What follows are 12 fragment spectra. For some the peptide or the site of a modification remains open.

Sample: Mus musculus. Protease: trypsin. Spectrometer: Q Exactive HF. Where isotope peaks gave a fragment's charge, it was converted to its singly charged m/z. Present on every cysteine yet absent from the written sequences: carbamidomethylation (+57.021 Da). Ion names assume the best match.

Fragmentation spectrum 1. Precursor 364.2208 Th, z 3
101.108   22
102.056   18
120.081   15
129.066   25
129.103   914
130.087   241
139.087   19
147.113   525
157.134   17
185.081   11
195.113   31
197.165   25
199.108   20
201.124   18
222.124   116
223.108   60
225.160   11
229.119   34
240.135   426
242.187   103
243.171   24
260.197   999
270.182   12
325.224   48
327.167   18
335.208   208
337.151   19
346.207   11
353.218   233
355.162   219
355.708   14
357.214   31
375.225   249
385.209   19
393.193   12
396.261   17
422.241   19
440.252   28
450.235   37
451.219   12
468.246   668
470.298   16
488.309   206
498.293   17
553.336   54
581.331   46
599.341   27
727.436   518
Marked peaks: -
Top candidate: unassigned

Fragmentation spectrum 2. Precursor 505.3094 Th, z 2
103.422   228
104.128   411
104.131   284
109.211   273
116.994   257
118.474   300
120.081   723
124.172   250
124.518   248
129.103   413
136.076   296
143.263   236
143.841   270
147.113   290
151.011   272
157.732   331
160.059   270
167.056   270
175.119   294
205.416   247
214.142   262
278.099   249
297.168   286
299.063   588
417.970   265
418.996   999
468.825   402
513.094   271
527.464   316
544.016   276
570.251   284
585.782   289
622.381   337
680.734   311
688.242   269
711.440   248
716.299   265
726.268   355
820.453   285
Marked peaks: -
Top candidate: none found

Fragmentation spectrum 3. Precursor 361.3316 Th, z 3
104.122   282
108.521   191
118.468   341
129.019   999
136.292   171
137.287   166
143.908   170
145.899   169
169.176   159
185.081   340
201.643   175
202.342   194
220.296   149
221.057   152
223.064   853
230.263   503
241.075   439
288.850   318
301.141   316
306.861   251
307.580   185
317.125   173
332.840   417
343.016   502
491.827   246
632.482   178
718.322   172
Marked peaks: -
Top candidate: not identified

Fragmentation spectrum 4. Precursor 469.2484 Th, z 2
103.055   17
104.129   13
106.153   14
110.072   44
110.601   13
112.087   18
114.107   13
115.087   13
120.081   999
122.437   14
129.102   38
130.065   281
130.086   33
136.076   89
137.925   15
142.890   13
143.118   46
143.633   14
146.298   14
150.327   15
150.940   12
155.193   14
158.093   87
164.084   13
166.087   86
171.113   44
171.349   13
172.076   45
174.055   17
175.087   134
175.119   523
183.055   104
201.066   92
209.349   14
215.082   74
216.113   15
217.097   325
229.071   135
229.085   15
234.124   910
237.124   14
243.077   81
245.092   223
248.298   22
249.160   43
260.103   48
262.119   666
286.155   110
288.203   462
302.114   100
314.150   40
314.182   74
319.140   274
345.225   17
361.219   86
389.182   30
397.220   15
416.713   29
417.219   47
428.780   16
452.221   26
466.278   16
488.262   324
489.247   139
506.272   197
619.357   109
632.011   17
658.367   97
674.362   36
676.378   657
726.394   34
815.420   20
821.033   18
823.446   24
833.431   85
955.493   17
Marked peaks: -
Top candidate: none found

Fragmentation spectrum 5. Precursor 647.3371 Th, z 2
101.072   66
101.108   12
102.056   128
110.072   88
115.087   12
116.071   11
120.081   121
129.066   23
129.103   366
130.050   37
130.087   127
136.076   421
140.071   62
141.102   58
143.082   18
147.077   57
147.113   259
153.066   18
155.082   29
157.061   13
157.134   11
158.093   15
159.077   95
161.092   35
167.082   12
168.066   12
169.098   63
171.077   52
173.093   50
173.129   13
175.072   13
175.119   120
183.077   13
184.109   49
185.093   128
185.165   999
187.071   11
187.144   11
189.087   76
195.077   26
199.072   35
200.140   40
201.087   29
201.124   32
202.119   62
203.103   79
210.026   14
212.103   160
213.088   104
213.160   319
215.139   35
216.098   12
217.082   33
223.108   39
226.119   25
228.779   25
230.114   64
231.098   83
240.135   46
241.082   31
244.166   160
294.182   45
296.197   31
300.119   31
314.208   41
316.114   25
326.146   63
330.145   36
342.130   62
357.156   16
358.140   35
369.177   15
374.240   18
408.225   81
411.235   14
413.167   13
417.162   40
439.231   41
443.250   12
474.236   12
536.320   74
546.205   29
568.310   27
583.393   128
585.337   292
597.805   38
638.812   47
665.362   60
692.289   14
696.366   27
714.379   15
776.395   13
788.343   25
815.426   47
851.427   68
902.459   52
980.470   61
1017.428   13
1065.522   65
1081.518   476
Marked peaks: -
Top candidate: unassigned

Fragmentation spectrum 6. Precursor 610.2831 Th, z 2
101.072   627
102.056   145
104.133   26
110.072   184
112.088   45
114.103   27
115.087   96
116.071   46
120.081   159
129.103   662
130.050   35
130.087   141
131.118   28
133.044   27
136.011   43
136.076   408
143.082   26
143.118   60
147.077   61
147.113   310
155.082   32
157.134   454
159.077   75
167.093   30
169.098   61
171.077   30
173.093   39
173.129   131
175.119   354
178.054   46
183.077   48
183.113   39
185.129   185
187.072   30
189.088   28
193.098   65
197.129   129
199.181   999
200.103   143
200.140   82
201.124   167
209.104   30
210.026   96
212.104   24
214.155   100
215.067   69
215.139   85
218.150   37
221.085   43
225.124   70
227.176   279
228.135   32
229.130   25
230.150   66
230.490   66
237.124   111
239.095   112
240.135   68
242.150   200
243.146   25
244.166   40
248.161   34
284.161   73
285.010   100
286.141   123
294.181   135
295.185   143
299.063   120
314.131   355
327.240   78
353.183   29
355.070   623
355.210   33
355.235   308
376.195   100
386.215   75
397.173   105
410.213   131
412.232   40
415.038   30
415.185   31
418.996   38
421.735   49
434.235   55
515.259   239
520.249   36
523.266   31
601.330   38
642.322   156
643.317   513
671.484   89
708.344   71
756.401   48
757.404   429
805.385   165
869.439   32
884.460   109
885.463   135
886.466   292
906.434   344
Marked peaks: -
Top candidate: not identified

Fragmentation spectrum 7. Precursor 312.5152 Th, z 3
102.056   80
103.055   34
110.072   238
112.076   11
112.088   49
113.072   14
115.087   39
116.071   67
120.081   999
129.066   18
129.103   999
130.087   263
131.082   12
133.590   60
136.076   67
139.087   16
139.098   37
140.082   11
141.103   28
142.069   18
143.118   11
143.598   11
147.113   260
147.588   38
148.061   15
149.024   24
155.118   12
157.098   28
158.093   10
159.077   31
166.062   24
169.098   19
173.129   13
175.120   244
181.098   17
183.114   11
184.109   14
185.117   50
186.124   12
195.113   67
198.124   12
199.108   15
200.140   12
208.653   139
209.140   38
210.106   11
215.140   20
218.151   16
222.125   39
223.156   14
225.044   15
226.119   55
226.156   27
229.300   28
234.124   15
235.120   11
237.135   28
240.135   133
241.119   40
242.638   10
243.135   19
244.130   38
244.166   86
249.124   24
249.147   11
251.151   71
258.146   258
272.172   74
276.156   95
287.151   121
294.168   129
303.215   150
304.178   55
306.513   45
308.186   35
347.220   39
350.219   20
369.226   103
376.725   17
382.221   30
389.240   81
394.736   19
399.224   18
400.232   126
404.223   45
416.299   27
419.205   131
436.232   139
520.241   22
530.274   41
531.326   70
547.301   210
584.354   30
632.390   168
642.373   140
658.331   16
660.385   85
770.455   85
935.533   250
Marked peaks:
- 147.113: y1
- 276.156: y2
- 389.240: y3
- 394.736: y6++
- 304.178: b2
- 419.205: b3
- 210.106: b3++
- 547.301: b4
- 660.385: b5
- 129.103: y1-H2O
- 130.087: y1-NH3
- 258.146: y2-H2O
- 770.455: y6-H2O
- 287.151: b2-NH3
- 530.274: b4-NH3
- 642.373: b5-H2O
- 632.390: a5
- 306.513: precursor-H2O+++
- 935.533: precursor
- 400.232: int RDK
- 102.056: imm. E
- 112.088: imm. R-NH3
- 120.081: imm. F
Top candidate: FRDKIEK (90%)
Modified residues: none
Protein match: Probable ATP-dependent RNA helicase DDX27 (Ddx27, Q921N6)
Organism: Mus musculus

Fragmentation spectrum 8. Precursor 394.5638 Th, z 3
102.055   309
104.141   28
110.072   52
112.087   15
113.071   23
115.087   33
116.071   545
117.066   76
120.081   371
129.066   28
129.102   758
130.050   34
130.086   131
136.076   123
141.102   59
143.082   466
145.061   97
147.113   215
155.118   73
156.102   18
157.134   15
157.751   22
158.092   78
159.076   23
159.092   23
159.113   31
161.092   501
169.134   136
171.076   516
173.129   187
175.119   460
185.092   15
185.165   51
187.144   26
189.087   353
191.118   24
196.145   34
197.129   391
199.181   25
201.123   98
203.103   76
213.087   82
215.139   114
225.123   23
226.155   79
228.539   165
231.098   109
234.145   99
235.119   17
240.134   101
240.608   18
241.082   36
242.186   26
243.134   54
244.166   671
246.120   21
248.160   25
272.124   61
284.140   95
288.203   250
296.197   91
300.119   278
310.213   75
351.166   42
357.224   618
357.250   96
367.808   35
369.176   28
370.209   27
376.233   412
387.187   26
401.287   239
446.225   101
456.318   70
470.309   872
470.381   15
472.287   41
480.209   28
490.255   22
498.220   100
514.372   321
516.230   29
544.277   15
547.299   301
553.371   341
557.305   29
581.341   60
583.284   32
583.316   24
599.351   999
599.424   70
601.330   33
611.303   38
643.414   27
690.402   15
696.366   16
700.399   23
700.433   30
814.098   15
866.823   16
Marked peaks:
- 147.113: y1
- 244.166: y2
- 357.250: y3
- 456.318: y4
- 553.371: y5
- 387.187: b3
- 516.230: b4
- 129.102: y1-H2O
- 130.086: y1-NH3
- 226.155: y2-H2O
- 240.134: b2-H2O
- 369.176: b3-H2O
- 185.092: b3-H2O++
- 498.220: b4-H2O
- 611.303: b5-H2O
- 102.055: a1
Top candidate: EKEELPVIPK (99%)
Modified residues: none
Protein match: Coiled-coil domain-containing protein 86 (Ccdc86, Q9JJ89)
Organism: Mus musculus

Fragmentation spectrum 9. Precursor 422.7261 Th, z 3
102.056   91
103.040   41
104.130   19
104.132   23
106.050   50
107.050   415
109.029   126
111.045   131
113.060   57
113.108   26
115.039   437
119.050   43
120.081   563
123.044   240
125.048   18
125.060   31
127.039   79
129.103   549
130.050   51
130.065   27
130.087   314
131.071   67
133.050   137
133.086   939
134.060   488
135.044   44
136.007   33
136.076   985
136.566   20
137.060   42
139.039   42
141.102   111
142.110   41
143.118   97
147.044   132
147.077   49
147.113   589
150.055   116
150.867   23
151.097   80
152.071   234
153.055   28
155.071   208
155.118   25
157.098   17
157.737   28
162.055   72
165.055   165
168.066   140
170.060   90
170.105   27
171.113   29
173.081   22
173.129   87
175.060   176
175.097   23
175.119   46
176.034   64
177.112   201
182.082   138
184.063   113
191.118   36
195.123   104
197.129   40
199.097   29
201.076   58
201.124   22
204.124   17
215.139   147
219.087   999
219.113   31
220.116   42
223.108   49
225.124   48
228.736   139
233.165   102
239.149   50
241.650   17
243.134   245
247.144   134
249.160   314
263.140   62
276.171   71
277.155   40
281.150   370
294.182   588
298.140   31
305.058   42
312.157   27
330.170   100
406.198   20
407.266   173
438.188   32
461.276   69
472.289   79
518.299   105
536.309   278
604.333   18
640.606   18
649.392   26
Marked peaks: -
Top candidate: no confident match

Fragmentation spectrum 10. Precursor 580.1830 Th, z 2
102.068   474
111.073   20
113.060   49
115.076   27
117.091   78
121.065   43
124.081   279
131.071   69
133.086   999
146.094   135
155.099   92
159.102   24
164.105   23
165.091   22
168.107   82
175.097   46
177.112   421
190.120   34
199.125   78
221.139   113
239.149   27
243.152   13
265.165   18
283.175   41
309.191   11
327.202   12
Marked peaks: -
Top candidate: no confident match

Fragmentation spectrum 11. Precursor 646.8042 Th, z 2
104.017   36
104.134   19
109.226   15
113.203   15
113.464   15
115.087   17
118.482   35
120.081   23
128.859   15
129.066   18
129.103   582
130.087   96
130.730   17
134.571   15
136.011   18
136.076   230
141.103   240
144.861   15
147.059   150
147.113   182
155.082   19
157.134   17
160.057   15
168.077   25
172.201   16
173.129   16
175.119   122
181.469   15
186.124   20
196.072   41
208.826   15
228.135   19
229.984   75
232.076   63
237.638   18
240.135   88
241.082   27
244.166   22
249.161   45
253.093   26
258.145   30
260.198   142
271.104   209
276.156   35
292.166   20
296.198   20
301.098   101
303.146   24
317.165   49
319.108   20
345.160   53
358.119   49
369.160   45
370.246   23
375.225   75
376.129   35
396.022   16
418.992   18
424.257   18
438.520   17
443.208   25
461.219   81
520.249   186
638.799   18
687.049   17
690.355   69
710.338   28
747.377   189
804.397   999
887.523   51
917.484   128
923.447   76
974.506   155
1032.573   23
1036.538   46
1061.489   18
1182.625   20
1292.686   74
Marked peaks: -
Top candidate: no reliable match

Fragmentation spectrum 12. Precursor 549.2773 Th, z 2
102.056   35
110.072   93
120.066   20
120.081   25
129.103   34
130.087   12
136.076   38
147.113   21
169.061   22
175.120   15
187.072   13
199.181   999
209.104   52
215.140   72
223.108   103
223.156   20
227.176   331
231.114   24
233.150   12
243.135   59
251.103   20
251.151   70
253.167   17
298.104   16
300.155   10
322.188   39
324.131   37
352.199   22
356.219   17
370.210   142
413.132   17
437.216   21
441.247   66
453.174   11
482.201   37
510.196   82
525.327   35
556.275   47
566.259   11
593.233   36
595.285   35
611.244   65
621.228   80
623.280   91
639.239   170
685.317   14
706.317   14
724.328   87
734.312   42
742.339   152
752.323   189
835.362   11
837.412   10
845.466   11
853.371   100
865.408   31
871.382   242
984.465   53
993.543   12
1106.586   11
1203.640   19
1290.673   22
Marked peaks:
- 175.120: y1
- 322.188: y2
- 437.216: y3
- 871.382: y6
- 984.465: y7
- 227.176: b2
- 752.323: y5-H2O
- 853.371: y6-H2O
- 199.181: a2
- 215.140: int LT
- 120.081: imm. F
Top candidate: ILTM(+15.99)WDFR (50%)